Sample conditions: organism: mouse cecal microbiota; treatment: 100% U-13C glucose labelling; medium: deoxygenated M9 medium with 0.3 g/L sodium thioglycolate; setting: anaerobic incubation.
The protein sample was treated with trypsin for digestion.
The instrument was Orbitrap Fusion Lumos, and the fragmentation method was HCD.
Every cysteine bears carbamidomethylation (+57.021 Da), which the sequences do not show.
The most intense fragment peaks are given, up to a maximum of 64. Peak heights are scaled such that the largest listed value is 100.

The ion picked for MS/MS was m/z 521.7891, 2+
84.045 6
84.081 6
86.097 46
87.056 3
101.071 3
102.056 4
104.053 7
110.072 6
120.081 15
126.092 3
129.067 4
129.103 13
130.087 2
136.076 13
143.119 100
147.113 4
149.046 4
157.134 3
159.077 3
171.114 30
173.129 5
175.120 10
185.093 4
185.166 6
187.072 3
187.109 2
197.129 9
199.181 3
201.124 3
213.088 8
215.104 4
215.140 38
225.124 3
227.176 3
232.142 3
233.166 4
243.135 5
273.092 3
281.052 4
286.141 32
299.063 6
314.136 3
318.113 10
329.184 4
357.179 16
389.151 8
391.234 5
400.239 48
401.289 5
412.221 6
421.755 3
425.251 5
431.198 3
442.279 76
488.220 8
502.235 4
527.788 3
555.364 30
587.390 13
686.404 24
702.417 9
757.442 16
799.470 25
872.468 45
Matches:
- AVDAMIPIGR (prob. 99%)
Modifications: none
Formula: C45H79N13O13S
Monoisotopic mass: 1041.5641 Da
Intensity explained: 60%
Measured neutral mass: 1041.564 Da
Annotation:
- imm. L/I, 86.097
- imm. M, 104.053
- a2, 143.119
- internal DA-CO, 159.077
- b2, 171.114
- y1, 175.120
- internal DA, 187.072
- internal VD-CO, 187.109
- internal VD, 215.104
- y2, 232.142
- b3, 286.141
- internal DAM, 318.113
- a4, 329.184
- b4, 357.179
- y4-NH3, 425.251
- internal DAMI, 431.198
- y4, 442.279
- b5, 488.220
- y5, 555.364
- y6, 686.404
- y7, 757.442
- y8, 872.468
Probably co-isolated: EIPDSVILR/2 at m/z 521.30, with b2 243.135, y3 401.289, y5 587.390, y6 702.417, y7 799.470